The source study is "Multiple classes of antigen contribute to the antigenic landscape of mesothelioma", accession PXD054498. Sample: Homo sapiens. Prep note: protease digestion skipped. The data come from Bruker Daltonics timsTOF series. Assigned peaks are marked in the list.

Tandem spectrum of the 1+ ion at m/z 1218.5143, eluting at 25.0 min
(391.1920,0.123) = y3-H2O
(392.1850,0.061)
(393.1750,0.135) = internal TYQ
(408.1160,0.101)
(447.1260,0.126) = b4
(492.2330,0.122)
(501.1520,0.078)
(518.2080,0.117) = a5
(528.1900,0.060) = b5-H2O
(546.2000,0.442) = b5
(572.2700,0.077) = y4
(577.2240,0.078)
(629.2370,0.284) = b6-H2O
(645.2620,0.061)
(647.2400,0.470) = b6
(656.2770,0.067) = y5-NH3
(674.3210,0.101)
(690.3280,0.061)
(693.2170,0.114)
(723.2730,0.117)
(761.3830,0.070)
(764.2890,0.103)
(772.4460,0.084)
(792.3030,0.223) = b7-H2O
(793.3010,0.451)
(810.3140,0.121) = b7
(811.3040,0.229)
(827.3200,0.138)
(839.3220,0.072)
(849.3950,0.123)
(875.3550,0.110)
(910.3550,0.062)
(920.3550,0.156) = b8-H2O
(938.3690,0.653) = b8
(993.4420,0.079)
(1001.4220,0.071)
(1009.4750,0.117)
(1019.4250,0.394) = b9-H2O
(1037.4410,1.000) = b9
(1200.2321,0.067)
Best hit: DTDDVTYQVY
Assignment confidence: very strong
Mods: none | Precursor mass error: -1.5 ppm | Backbone bonds with an ion: 6 of 9 | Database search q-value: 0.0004 | Measured neutral mass: 1217.507 Da